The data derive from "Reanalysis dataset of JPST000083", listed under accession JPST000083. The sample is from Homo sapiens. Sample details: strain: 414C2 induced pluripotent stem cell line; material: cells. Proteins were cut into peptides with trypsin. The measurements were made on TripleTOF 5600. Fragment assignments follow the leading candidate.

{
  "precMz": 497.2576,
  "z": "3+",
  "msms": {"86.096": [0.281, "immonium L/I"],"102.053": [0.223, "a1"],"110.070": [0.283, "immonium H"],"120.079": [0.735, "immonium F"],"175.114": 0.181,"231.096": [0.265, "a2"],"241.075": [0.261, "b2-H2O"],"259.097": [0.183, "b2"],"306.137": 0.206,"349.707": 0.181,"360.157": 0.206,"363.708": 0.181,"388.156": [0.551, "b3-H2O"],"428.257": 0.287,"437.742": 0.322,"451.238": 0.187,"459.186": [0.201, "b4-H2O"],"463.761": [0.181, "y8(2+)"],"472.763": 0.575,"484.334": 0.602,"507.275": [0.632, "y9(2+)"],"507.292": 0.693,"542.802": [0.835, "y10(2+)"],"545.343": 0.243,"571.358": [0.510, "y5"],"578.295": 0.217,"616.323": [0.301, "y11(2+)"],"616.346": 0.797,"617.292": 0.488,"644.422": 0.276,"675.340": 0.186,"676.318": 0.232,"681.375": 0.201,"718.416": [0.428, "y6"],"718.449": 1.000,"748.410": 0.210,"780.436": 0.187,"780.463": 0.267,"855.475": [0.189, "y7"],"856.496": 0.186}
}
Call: EEFASAHFSPVLR (prob. 99%)
PTMs: none
Chemical formula: C68H100N18O20
Calculated mass: 1488.7361 Da
Mass error: +9.9 ppm
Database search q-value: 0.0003
Protein: Telomere length regulation protein TEL2 homolog (TELO2, Q9Y4R8)
Residues: 52-64
Measured neutral mass: 1488.751 Da